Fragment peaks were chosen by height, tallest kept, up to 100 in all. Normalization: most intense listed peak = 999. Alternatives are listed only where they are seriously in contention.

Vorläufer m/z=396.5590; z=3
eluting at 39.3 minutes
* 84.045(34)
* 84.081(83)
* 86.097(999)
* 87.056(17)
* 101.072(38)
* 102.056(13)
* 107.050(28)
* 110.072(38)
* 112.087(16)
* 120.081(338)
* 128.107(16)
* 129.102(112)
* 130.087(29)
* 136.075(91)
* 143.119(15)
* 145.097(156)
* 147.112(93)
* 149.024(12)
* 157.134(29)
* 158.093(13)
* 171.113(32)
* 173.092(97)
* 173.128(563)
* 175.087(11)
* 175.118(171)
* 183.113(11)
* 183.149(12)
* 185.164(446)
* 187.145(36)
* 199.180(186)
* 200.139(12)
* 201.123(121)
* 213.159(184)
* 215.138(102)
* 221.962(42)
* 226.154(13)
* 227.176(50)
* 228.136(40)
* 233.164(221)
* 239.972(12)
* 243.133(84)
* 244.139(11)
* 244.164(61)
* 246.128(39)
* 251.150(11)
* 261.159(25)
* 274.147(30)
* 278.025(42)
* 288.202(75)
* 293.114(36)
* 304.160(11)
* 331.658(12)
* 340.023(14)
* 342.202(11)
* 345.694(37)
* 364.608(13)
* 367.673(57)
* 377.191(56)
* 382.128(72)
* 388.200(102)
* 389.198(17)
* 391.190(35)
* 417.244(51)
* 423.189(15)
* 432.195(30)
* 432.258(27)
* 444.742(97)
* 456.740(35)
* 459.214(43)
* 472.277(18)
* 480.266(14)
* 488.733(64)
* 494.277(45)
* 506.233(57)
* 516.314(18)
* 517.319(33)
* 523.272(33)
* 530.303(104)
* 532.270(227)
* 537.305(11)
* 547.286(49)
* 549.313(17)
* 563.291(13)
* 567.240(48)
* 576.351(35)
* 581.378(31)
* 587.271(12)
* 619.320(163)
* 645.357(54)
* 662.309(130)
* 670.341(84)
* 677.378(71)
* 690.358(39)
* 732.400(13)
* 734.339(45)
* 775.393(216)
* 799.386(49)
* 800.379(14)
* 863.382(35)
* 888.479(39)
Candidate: SIVLLDDKER
Reliability: high, 99%
Alternatives: none
Chemical formula: C51H90N14O18
Calculated monoisotopic mass: 1186.6558 Da
Precursor error: -0.5 ppm
Share of listed intensity explained: 37%
Bond coverage: 8 of 9
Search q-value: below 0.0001
Measured neutral mass: 1186.655 Da
Fragment assignments:
86.097,imm. L/I
173.128,a(2)
775.393,y(6)
175.118,y(1)
662.309,y(5)
201.123,b(2)
388.200,y(6)²⁺
444.742,y(7)²⁺
84.081,imm. K-NH3
547.286,y(4)
494.277,y(8)²⁺
888.479,y(7)
84.045,imm. E-H2O
274.147,y(4)²⁺
432.258,y(3)
112.087,imm. R-NH3
158.093,y(1)-NH3
102.056,imm. E
331.658,y(5)²⁺
304.160,y(2)
183.113,b(2)-H2O
342.202,internal LLD

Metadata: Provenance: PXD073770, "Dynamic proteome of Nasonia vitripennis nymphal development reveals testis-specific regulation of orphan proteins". The specimen is from Nasonia vitripennis. Proteolytic enzyme: trypsin. Measurements were performed with Q Exactive HF as the instrument.